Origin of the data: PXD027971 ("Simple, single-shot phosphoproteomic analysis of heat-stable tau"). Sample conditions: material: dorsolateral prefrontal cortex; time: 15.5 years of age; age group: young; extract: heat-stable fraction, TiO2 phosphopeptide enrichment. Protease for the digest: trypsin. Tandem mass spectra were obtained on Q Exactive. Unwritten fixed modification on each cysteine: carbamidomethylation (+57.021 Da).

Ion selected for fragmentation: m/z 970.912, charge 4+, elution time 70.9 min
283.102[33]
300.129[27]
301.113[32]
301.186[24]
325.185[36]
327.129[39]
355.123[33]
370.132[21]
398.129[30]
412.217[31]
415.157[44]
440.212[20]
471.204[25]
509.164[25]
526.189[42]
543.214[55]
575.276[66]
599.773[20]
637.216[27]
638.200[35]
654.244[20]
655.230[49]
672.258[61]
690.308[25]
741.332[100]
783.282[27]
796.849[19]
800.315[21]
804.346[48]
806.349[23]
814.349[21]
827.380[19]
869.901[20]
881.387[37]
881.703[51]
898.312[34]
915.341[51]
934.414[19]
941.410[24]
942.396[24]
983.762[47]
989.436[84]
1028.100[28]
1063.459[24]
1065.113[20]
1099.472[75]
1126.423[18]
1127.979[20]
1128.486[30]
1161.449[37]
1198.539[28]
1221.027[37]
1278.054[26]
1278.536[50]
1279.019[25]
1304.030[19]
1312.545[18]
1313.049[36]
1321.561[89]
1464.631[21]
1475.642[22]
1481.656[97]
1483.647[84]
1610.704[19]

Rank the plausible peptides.
DQGNQEQDPNISNGEEEEEKEPGEVGTHNDNQEGK
Confidence: 99%

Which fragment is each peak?
ion	m/z
b3-H2O	283.102
internal QGN	300.129
b3	301.113
internal PNI	325.185
internal DPN	327.129
b4-NH3	398.129
internal PNIS	412.217
b4	415.157
internal DPNI	440.212
y8++	471.204
b5-NH3	526.189
b5	543.214
y5	575.276
y11++	599.773
b6-H2O	654.244
b6-NH3	655.230
b6	672.258
y6	690.308
y14++	741.332
b7-NH3	783.282
y15-H2O++	796.849
b7	800.315
y7	804.346
y22+++	814.349
y16++	869.901
b8-NH3	898.312
b8	915.341
y17++	934.414
y8	941.410
y27+++	989.436
y19++	1063.459
y10	1099.472
b10	1126.423
y20++	1127.979
y20++ iso1	1128.486
y11	1198.539
y22++	1221.027
y23++	1278.054
y24-H2O++	1312.545
y24-NH3++	1313.049
y24++	1321.561
y14-NH3	1464.631
y14	1481.656
y27++	1483.647
y15	1610.704

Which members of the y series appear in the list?
y5, y6, y7, y8, y10, y11, y14, y15, y16, y17, y19, y20, y22, y23, y24 and y27.